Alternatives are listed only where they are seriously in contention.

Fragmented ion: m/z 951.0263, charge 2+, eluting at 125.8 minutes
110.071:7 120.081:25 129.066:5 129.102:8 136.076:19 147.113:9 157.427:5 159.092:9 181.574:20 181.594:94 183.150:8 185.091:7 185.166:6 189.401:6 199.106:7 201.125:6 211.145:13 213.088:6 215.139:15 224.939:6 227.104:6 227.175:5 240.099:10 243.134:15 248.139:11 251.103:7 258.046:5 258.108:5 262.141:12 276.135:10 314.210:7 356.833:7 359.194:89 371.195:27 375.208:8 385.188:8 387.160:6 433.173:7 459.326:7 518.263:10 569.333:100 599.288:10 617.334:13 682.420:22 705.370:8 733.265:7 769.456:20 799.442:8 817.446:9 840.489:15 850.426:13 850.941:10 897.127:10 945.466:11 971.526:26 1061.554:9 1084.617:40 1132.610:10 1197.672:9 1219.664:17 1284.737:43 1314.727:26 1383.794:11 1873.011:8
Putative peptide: LEQFVSILMASIPLPDK
Probability correct: 99%
Next best: nothing close
Chemical formula: C88H145N19O25S
Cleavages seen: 13 of 16
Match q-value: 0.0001
Protein's organism: Homo sapiens
Precursor neutral mass: 1900.038 Da
Residues whose order the peaks leave open: L1-E2, S6-I7, P13-L14
Fragment annotation: 569.333 [y5] | 359.194 [y3] | 1284.737 [y12] | 1084.617 [y10] | 371.195 [b3] | 971.526 [y9] | 1314.727 [b12-H2O] | 120.081 [imm. F] | 682.420 [y6] | 769.456 [y7] | 840.489 [y8] | 243.134 [b2] | 215.139 [a2] | 617.334 [b5] | 211.145 [int. IP] | 262.141 [y2] | 248.139 [int. QF-CO] | 1383.794 [y13] | 276.135 [int. QF] | 1132.610 [b10] | 240.099 [int. EQ-H2O] | 518.263 [b4] | 1061.554 [b9] | 817.446 [b7] | 147.113 [y1] | 799.442 [b7-H2O] | 183.150 [int. IP-CO] | 129.102 [y1-H2O] | 185.091 [int. PD-CO] | 314.210 [int. SIL] | 201.125 [int. SI] | 213.088 [int. PD] | 227.175 [int. IL] | 258.108 [int. EQ]

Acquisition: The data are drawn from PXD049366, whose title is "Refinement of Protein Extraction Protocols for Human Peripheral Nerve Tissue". The material is from Homo sapiens. Sample conditions: material: sural nerve tissue, fresh frozen; extract: RIPA buffer, Bullet Blender. The proteins underwent trypsin digestion. Precursors were fragmented using HCD; instrument: Orbitrap Eclipse.